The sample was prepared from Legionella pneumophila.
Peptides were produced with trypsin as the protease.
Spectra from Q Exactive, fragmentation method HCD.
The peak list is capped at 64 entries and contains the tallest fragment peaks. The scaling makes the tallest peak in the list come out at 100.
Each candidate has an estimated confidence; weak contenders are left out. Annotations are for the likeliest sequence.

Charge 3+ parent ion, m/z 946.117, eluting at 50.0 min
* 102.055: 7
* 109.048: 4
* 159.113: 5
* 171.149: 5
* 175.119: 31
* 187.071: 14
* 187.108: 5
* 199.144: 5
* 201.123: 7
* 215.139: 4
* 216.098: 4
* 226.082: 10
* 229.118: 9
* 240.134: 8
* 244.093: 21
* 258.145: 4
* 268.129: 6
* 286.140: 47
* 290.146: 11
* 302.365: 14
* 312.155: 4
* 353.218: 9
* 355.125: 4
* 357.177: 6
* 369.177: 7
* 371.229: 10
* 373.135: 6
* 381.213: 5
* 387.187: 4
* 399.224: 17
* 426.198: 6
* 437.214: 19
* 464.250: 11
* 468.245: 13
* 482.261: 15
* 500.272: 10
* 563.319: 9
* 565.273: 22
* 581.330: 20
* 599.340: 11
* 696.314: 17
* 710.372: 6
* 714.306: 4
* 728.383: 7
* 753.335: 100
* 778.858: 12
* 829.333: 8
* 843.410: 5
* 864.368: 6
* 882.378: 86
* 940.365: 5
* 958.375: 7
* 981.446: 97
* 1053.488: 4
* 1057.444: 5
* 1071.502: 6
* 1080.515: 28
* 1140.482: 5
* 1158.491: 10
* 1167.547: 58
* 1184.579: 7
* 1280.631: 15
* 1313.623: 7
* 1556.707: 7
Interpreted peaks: 175.119 (y1 +R); 290.146 (y2 +D); 437.214 (y3 +F); 565.273 (y4 +Q); 696.314 (y5 +M); 753.335 (y6 +G); 882.378 (y7 +E); 981.446 (y8 +V); 1080.515 (y9 +V); 1167.547 (y10 +S); 1280.631 (y11 +L); 187.071 (b2 +EG); 286.140 (b3 +V); 399.224 (b4 +I); 500.272 (b5 +T); 599.340 (b6 +V); 728.383 (b7 +E); 843.410 (b8 +D); 1071.502 (b11 +GNG); 1184.579 (b12 +L); 1313.623 (b13 +E); 1556.707 (b15 +NE); 864.368 (y7-H2O); 268.129 (b3-H2O); 381.213 (b4-H2O); 482.261 (b5-H2O); 581.330 (b6-H2O); 710.372 (b7-H2O); 1053.488 (b11-H2O); 102.055 (a1); 258.145 (a3); 371.229 (a4); 159.113 (int. SV-CO); 171.149 (int. VV-CO); 187.108 (int. SV); 199.144 (int. VV); 201.123 (int. TV); 215.139 (int. IT); 216.098 (int. EN-CO); 226.082 (int. EN-H2O); 229.118 (int. VE); 244.093 (int. EN); 355.125 (int. ENE-H2O); 357.177 (int. LEN); 373.135 (int. ENE)
Candidate peptides:
1. EGVITVEDGNGLENELSVVEGMQFDR 99%
Elemental formula: C119H190N32O46S
Calculated monoisotopic mass: 2835.3233 Da
Bond coverage: 21 of 25
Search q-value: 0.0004
Species: Legionella pneumophila